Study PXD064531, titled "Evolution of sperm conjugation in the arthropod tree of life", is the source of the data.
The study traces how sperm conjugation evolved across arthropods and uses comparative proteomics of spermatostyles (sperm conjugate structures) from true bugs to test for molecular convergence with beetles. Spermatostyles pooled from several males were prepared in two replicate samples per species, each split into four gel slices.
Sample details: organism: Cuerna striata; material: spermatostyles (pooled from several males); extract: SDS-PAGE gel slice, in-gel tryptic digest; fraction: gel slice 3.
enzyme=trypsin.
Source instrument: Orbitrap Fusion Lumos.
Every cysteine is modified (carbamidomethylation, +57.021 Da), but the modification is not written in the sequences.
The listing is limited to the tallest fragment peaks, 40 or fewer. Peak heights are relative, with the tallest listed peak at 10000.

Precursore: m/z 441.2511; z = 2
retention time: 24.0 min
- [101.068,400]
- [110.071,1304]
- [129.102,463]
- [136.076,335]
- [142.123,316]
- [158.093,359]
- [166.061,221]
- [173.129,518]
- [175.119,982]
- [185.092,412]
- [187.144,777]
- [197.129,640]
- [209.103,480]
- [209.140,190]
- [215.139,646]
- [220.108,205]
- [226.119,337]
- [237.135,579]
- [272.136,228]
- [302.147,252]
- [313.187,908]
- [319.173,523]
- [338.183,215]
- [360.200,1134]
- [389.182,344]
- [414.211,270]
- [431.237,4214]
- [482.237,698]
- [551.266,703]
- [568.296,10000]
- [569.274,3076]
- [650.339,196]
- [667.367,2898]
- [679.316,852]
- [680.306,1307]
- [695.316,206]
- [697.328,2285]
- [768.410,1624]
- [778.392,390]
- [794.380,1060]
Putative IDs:
1. LTVHAANR (near certain, 99%)
Monoisotopic mass: 880.4879 Da
Precursor mass error: -0.3 ppm
Share of listed intensity explained: 64%
Bond coverage: 6 of 7
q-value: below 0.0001
Protein match: acetyl-CoA C-acyltransferase (g.33211, A0A1B6GNW6)
Precursor neutral mass: 880.488 Da
Assigned peaks:
| m/z | ion |
|---|---|
| 175.12 | y1 |
| 360.20 | y3 |
| 431.24 | y4 |
| 568.30 | y5 |
| 667.37 | y6 |
| 768.41 | y7 |
| 215.14 | b2 |
| 158.09 | y1-NH3 |
| 272.14 | y2-NH3 |
| 414.21 | y4-NH3 |
| 551.27 | y5-NH3 |
| 650.34 | y6-NH3 |
| 197.13 | b2-H2O |
| 187.14 | a2 |
| 209.10 | internal HA |
| 209.14 | internal VH-CO |
| 237.14 | internal VH |
| 338.18 | internal TVH |
| 110.07 | imm H |